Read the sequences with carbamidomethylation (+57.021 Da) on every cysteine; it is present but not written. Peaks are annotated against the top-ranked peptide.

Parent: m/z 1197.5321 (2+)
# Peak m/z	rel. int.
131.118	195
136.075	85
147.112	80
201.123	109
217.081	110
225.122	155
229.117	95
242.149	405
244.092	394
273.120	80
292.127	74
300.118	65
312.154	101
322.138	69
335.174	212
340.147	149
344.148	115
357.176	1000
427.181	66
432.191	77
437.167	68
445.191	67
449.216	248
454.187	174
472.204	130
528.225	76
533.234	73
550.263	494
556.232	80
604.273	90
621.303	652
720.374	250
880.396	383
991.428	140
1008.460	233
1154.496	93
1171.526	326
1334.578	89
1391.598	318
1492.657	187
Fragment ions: 147.112 [y1 +K], 335.174 [y3 +GM], 449.216 [y4 +N], 550.263 [y5 +T], 621.303 [y6 +A], 720.374 [y7 +V], 880.396 [y8 +C], 1008.460 [y9 +Q], 1171.526 [y10 +Y], 1334.578 [y11 +Y], 1391.598 [y12 +G], 1492.657 [y13 +T], 242.149 [b2 +IQ], 357.176 [b3 +D], 432.191 [y4-NH3], 533.234 [y5-NH3], 604.273 [y6-NH3], 991.428 [y9-NH3], 1154.496 [y10-NH3], 225.122 [b2-NH3], 340.147 [b3-NH3], 201.123 [internal DL-CO], 217.081 [internal DT], 229.117 [internal DL], 244.092 [internal QD], 273.120 [internal TNG], 292.127 [internal YQ], 322.138 [internal TGY], 437.167 [internal DTGY], 445.191 [internal DLDT], 472.204 [internal QDLD], 136.075 [immonium Y]
Best hit: IQDLDTTDTGYYQCVATNGMK
Est. probability: 0.99
PTMs: only the fixed ones | Monoisotopic mass: 2393.0515 Da | Error: -0.8 ppm | Bonds covered: 14 of 20

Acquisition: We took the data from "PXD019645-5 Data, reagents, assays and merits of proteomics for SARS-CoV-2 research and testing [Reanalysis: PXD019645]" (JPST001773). Protein digestion was performed with trypsin. Instrument of acquisition: Orbitrap Fusion Lumos.